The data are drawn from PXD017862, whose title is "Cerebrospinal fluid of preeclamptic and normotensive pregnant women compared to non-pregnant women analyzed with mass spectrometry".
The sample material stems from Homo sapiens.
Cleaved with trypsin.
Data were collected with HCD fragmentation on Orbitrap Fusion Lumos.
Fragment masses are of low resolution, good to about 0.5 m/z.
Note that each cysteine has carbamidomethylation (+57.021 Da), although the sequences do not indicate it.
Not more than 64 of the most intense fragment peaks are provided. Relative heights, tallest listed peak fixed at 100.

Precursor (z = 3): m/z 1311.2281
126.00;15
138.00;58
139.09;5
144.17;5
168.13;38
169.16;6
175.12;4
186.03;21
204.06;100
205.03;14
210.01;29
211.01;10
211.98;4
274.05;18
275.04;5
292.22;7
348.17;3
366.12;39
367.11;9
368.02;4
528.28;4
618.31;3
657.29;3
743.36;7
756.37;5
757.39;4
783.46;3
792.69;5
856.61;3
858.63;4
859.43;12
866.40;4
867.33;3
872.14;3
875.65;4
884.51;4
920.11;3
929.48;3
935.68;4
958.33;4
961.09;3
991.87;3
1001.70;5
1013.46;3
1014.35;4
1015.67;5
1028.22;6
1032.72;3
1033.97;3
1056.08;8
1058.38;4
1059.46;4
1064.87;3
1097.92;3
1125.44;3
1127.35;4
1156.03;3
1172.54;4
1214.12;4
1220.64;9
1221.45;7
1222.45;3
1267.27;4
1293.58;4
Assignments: 175.12 (y_1) | 1058.38 (y_9) | 859.43 (y_16(2+))
Possible identities:
  SMQPGSDQNHFCQPTDVAVDPGTGAIYVSDGYCN(deam)SR (15%)
  SMQ(deam)PGSDQNHFCQPTDVAVDPGTGAIYVSDGYCNSR (10%)
  SMQPGSDQNHFCQPTDVAVDPGTGAIYVSDGYCNSR(cit) (10%)
The doubt is over which residue is modified.